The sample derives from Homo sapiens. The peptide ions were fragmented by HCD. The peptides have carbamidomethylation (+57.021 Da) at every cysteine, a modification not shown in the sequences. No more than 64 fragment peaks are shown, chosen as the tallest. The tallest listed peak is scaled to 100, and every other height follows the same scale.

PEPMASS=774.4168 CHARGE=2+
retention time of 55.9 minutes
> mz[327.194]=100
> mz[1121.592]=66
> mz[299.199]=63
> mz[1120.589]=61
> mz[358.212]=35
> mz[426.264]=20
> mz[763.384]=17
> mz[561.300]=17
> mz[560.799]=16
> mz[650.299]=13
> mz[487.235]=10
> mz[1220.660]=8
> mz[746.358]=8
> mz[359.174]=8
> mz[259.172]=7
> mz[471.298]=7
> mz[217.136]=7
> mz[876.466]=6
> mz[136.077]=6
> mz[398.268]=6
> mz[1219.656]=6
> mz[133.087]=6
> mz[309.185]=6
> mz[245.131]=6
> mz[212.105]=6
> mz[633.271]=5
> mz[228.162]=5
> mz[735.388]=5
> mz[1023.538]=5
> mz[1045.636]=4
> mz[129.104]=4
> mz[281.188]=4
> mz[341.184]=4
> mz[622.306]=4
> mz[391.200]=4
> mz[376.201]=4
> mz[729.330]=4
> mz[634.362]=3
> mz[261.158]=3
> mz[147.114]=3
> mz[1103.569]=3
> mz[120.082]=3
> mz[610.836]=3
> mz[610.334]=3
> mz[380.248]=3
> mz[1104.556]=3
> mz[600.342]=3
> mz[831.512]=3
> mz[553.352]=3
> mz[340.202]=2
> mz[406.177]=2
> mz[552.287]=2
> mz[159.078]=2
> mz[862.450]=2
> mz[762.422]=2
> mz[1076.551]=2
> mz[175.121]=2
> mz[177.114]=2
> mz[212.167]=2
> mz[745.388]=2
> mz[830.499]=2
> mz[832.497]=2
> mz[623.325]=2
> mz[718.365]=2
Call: (ac)-KSAVPFNQYLPNK, probability 75%; alternatively K(ac)SAVPFNQYLPNK, probability 15%
Species: Homo sapiens
Fragment annotation (top candidate):
imm. F	120.082
y1-18	129.104
imm. Y	136.077
y1	147.114
y2	261.158
y3-18	340.202
y3-17	341.184
y3	358.212
int(PFN)	359.174
int(NQY)	406.177
y4	471.298
int(PFNQ)	487.235
y9-17^2	552.287
y9^2	560.799
y9^2+i	561.300
y10^2	610.334
y10^2+i	610.836
y5	634.362
int(PFNQY)	650.299
y6-17	745.388
y6	762.422
int(PFNQYL)	763.384
y7	876.466
y8	1023.538
y9-17	1103.569
y9	1120.589
y9+i	1121.592
y10	1219.656
y10+i	1220.660